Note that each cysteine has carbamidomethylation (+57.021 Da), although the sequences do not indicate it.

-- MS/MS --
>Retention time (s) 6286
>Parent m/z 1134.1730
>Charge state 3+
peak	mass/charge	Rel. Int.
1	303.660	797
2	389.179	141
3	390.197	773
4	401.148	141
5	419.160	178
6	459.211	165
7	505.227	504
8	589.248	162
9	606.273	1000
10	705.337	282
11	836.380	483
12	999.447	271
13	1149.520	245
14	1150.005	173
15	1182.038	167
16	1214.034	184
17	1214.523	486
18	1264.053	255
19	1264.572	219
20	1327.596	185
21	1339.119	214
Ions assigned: y3 +NEK 390.197, y4 +D 505.227, y5 +T 606.273, y6 +V 705.337, y7 +M 836.380, y8 +Y 999.447, y10 +SQ 1214.523, y19²⁺ 1149.520, y20²⁺ +E 1214.034, b4 419.160, y5-NH3 589.248, y20-CH4SO²⁺ 1182.038, b4-H2O 401.148, internal TELD 459.211
Leading candidate: GMETELDVVEGM(+15.99)QFDRGYLSQYMVTDNEK
Probability: 0.90
Modifications: oxidation on M12
Elemental formula: C144H222N36O53S3
Calculated mass: 3399.4945 Da
Mass error: +0.8 ppm
Explained intensity: 72%
Source protein: Chaperonin GroEL (groEL, Q8CWW6)

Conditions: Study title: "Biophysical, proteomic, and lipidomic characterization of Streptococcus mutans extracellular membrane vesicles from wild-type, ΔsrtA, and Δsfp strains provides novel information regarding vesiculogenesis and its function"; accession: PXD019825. Taxon: Streptococcus mutans serotype C. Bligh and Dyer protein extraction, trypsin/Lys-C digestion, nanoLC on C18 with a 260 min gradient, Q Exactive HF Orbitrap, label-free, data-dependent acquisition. Conditions of this sample: material: cytoplasmic membrane; medium: Terleckyj defined medium; genotype: wild type. Proteolytic enzyme: trypsin. Tandem mass spectra were obtained on Q Exactive HF.